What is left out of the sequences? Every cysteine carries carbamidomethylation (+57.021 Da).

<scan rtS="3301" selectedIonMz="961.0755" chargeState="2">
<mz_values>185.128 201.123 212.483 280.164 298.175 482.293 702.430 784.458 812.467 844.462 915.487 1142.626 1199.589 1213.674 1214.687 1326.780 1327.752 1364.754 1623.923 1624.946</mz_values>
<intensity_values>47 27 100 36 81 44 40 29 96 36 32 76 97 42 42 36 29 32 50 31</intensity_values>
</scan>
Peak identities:
  784.458 y6
  1142.626 y10
  1213.674 y11 +A
  1326.780 y12 +L
  1623.923 y15 +PSL
  812.467 y15^2
  185.128 b2 +IA
  482.293 b5 +IPS
  201.123 SL internal
  280.164 IPS-H2O internal
  298.175 IPS internal
  1214.687 y11 M+1
Leading candidate: IAIPSLLATSAVHHHLIK (90%)
Formula: C89H149N25O22 | Calculated mass: 1920.1309 Da | Protein: Glutamate synthase [NADPH] large chain (HYPDE_36873, N0BF47)

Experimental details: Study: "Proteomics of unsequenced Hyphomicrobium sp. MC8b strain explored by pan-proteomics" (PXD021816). The sample was prepared from Hyphomicrobium sp. MC8b. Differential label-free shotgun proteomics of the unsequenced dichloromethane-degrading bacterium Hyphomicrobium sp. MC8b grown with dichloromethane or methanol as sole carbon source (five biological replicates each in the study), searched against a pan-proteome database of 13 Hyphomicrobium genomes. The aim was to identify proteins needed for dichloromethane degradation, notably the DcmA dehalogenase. The proteins had been digested by trypsin. Which instrument? Q Exactive HF.